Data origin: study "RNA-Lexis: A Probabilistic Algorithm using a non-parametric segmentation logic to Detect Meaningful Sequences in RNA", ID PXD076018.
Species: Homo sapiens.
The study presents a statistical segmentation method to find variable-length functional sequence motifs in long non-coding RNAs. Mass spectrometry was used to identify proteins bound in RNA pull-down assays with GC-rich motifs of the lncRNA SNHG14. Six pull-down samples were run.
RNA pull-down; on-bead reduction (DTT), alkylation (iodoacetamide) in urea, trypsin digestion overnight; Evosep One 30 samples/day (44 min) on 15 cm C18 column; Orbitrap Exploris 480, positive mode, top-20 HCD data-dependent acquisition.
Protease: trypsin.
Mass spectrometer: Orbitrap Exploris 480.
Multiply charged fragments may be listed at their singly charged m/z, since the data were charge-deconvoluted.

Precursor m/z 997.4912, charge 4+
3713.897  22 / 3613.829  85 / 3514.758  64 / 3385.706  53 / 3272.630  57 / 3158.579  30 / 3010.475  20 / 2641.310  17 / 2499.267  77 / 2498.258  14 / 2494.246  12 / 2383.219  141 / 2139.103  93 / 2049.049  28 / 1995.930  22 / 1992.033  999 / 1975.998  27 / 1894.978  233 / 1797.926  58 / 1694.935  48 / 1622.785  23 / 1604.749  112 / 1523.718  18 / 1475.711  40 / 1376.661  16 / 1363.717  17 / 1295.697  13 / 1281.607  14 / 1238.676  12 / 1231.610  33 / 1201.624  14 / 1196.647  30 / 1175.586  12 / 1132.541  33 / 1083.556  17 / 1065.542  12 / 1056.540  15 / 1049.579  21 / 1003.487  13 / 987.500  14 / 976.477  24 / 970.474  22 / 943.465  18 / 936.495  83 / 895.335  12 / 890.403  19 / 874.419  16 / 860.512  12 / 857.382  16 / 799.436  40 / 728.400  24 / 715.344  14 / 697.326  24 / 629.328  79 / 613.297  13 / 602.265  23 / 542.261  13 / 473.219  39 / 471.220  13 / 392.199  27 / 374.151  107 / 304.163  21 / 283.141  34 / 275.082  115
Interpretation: NC[Carbamidomethyl]VVELNFGQK[Carbamidomethyl]EEPFFPPPEEFVFIHAVPVEER
Probability correct: 0.65
Alternatives: NC[Carbamidomethyl]VVELNFGQKE[Carbamidomethyl]EPFFPPPEEFVFIHAVPVEER - 0.05; other - 0.30
The site of the modification is ambiguous.
Fragment assignments under the best match:
  275.082 b2
  304.163 y2
  374.151 b3
  392.199 PFF internal
  473.219 b4
  602.265 b5
  629.328 y5
  697.326 PPPEEF internal
  715.344 b6
  728.400 y6
  799.436 y7
  936.495 y8
  1049.579 y9
  1196.647 y10
  1475.711 b12
  1604.749 b13
  1797.926 y15
  1894.978 y16
  1992.033 y17
  1995.930 b16
  2139.103 y18
  2383.219 y20
  2494.246 y21-H2O
  2641.310 y22
  3158.579 y26
  3272.630 y27
  3385.706 y28
  3514.758 y29
  3613.829 y30